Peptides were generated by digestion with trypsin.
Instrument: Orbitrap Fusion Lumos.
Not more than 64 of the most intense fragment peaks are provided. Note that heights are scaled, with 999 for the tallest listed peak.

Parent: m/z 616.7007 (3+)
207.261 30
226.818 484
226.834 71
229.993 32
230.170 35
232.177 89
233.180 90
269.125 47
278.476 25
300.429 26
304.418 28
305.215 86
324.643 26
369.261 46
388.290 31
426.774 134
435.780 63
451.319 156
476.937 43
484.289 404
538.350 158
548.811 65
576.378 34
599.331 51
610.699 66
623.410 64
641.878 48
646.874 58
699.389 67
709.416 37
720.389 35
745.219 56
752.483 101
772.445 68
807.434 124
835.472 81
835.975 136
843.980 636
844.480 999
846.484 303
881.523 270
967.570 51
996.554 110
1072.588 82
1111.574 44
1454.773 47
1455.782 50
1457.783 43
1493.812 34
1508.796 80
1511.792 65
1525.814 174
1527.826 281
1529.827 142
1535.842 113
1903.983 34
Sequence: [TMTpro]-K[TMTpro]DDETLSK[TMTpro]
Probability correct: 99%
Modifications: a TMTpro tag on the N-terminus, a TMTpro tag on K1 and a TMTpro tag on K8 | Monoisotopic mass: 1847.0822 Da | Precursor mass error: -1.0 ppm | Cleavages seen: 7 of 7
Marked peaks:
305.215,whole tag
369.261,b1²⁺
426.774,b2²⁺
451.319,y1
484.289,b3²⁺
538.350,y2
548.811,b4²⁺
599.331,b5²⁺
610.699,precursor-H2O³⁺
646.874,b6-H2O²⁺
699.389,b7²⁺
752.483,y4
881.523,y5
967.570,b3
996.554,y6
1111.574,y7